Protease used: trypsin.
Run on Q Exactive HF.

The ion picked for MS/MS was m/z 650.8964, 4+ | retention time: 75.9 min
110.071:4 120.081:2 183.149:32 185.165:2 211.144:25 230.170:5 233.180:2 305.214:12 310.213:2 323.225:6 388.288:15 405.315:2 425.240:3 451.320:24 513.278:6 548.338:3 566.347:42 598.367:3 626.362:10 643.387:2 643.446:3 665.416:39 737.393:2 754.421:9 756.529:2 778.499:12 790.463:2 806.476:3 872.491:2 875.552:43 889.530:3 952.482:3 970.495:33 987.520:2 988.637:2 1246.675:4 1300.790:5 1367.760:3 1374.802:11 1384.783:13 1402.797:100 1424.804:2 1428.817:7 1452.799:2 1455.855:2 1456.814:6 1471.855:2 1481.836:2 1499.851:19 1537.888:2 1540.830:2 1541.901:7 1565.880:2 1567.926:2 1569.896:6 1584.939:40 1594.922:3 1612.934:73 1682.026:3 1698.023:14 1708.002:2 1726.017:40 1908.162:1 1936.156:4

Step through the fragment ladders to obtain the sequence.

Precursor m/z = 650.8964, charge = 4+, neutral mass = 2599.556 Da.

Take water plus a proton (19.018) as the start and read the y series from the C-terminus:
y1 451.320: +432.302 = K(+304.21)
y2 566.347: +115.027 = D
y3 665.416: +99.069 = V
y4 778.499: +113.083 = L/I
y5 875.552: +97.053 = P
y6 988.637: +113.085 = L/I
Delta (MH+ - last y): 1611.93 = a gap of unknown composition

Here is the b series, read from the N-terminus and starting from a proton (1.007):
b? 513.278: +512.271 = a gap of unknown composition
b? 626.362: +113.084 = L/I
b? 754.421: +128.059 = Q
b? 970.495: +216.074 = a mass that would fit D + T, or E + S
b? 1402.797: +432.302 = K(+304.21)
b? 1499.851: +97.054 = P
b? 1612.934: +113.083 = L/I
b? 1726.017: +113.083 = L/I
b? 1936.156: +210.139 = a mass that would fit L/I + P
From the last b ion up to MH+ less water: 646.40 = a gap of unknown composition

That gives <gap 512.271>LQ<gap 216.074>K(+304.21)PLLPLVDK(+304.21); these steps do not settle the rest. I and L are not distinguished.

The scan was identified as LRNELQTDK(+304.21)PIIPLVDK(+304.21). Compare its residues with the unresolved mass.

Gap 512.271 -> LRNE (512.271)
Gap 216.074 -> TD (216.075)
Its calculated mass is 2599.556 Da, and the precursor gives 2599.556.

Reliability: firm, 99%
Assigned peaks: internal PI-CO (183.149), internal PI (211.144), tag ion (305.214), internal PLV (310.213), internal PLVD (425.240), y1+ (451.320), b4+ (513.278), y2-H2O+ (548.338), y2+ (566.347), a5+ (598.367), b5+ (626.362), internal K(+304.21)PI (643.446), y3+ (665.416), b6-NH3+ (737.393), b6+ (754.421), internal K(+304.21)PII (756.529), y4+ (778.499), y5+ (875.552), b8-H2O+ (952.482), b8+ (970.495), y6+ (988.637), p++ (1300.790), a9+ (1374.802), b9-H2O+ (1384.783), b9+ (1402.797), a10+ (1471.855), b10-H2O+ (1481.836), b10+ (1499.851), a11+ (1584.939), b11-H2O+ (1594.922), b11+ (1612.934), a12+ (1698.023), b12-H2O+ (1708.002), b12+ (1726.017), a14+ (1908.162), b14+ (1936.156)